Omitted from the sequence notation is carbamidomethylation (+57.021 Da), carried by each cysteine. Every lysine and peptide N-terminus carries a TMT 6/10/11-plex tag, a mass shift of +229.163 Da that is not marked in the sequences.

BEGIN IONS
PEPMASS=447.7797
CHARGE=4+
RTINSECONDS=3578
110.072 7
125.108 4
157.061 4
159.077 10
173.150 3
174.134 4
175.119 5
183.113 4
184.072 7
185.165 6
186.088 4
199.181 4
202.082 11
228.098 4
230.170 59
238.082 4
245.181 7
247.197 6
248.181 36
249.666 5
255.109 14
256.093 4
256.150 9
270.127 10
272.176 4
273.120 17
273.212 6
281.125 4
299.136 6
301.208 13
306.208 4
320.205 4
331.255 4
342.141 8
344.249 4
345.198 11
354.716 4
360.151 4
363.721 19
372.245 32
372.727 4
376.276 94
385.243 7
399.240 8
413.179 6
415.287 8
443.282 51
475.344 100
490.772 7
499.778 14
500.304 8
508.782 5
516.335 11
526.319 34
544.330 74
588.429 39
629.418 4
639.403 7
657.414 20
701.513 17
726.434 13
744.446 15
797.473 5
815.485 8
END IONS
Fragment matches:
475.344 y2
376.276 y1
544.330 b4
230.170 cleaved tag
443.282 b3
588.429 y3
526.319 b4-H2O
372.245 b2
657.414 b5
701.513 y4
273.120 SAN internal
744.446 b6
255.109 SAN-H2O internal
726.434 b6-H2O
301.208 b1
202.082 NS internal
516.335 a4
159.077 SA internal
415.287 a3
815.485 b7
184.072 NS-H2O internal
639.403 b5-H2O
385.243 SALI internal
273.212 a1
797.473 b7-H2O
344.249 a2
360.151 SANS internal
629.418 a5
186.088 AN internal
Candidate peptides:
  AAATISANSALIVK | 0.99
Chemical formula: C74[13C]8H144N18[15N]2O23
Calculated mass: 1787.0922 Da
Matched intensity: 74%
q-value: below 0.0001
Measured neutral mass: 1787.090 Da
Order taken from the database: N8-A10

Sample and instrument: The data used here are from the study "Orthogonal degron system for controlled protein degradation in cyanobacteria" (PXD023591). Sample source (organism): Synechococcus elongatus PCC 7942 = FACHB-805. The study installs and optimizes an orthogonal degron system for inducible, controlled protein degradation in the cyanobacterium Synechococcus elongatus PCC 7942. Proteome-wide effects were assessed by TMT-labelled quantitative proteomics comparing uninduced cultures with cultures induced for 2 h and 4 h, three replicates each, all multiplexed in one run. Acetone precipitation, TFE-assisted reduction/alkylation, trypsin/LysC digestion, C18 StageTip cleanup, TMT labelling and pooling; nanoLC C18 125-min gradient on Q Exactive HF-X, top-15 HCD DDA. Recorded for this sample: strain: PCC 7942; method: TMT labelling, nanoLC-MS/MS Q Exactive HF-X, HCD DDA; mixed conditions: uninduced, 2 h induced, 4 h induced degron system (3 replicates each). Digestion was done with trypsin.